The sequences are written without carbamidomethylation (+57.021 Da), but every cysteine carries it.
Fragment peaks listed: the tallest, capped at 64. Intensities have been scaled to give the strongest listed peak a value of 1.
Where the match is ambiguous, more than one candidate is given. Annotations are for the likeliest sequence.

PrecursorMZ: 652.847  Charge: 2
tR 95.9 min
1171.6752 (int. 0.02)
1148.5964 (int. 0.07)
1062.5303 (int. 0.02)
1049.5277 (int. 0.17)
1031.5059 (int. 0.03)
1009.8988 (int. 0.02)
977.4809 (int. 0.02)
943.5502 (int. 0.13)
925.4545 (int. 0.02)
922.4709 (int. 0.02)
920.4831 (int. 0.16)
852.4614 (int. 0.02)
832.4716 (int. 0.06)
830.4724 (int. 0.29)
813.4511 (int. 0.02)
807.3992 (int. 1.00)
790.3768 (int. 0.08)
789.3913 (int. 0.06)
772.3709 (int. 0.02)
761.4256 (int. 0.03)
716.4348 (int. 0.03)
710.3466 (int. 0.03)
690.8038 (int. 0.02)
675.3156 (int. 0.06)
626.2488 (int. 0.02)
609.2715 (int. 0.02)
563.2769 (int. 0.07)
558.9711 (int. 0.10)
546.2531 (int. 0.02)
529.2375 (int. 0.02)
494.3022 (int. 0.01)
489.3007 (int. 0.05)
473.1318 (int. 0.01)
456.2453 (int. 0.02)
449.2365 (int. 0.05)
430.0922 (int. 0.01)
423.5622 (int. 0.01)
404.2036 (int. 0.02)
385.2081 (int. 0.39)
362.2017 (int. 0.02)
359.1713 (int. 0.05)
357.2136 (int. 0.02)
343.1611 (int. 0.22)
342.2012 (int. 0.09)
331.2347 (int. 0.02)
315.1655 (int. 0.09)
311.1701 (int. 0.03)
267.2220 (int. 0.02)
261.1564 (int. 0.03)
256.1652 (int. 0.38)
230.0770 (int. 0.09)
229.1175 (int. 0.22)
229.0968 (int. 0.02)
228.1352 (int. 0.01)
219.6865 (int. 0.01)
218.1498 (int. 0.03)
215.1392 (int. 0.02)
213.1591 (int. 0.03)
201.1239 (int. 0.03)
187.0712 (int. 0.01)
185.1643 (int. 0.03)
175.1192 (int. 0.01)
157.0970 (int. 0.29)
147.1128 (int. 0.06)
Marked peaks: y1 147.1128 | y2 261.1564 | y3 362.2017 | y4 449.2365 | y5 563.2769 | y6 710.3466 | y7 807.3992 | y7 2+ 404.2036 | y8 920.4831 | y9 1049.5277 | y10 1148.5964 | b1 157.0970 | b2 256.1652 | b3 385.2081 | y5-NH3 546.2531 | y7-H2O 789.3913 | y7-NH3 790.3768 | y9-H2O 1031.5059 | a3 357.2136 | internal VE-CO 201.1239 | internal VE 229.1175 | internal VEI 342.2012 | internal PFN 359.1713
Peptide call: [Carbamyl]-IVEIPFNSTNK
Estimated confidence: 0.99
PTMs: carbamylation on the N-terminus; Formula: C58H93N15O19; Share of listed intensity explained: 66%; Backbone bonds with an ion: 10 of 10; Measured neutral mass: 1303.679 Da; Residues the ladder does not order: none

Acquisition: The sample analysed here came from Homo sapiens. Sample conditions: strain: NB4; material: cells; medium: RPMI-1640; method: label-free nanoLC-MS/MS, Q Exactive, Top10 HCD. Protein digestion was performed with trypsin. Fragmentation by HCD.